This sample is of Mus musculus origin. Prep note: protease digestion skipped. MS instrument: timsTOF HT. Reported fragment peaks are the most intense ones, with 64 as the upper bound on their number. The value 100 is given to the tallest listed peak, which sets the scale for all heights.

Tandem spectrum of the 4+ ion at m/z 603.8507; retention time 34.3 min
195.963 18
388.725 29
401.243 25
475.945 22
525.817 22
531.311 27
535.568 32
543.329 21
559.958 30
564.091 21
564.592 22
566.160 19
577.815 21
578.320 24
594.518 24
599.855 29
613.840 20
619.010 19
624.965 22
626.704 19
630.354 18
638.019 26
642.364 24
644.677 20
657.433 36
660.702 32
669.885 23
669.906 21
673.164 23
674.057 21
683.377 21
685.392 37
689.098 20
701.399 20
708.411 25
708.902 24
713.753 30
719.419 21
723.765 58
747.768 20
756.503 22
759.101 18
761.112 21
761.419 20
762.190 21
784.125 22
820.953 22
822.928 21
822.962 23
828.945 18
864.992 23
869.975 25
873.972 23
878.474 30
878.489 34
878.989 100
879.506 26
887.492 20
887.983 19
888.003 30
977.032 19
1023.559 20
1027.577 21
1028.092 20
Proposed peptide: GTLRYKGYSKALNGFVKLGLIN 0.90
Modifications: none; Theoretical neutral mass: 2411.3689 Da; Precursor mass error: +2.0 ppm; Bonds covered: 7 of 21; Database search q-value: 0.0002; Organism: Mus musculus; Neutral mass: 2411.374 Da
Peak assignments:
685.392,b19^3
657.433,y6
878.474,b16^2
388.725,b7^2
869.975,b16-NH3^2
578.320,b10^2 isotope
669.885,b12^2
756.503,y7
577.815,b10^2
1027.577,b19^2
719.419,b6
701.399,b6-H2O
828.945,b15^2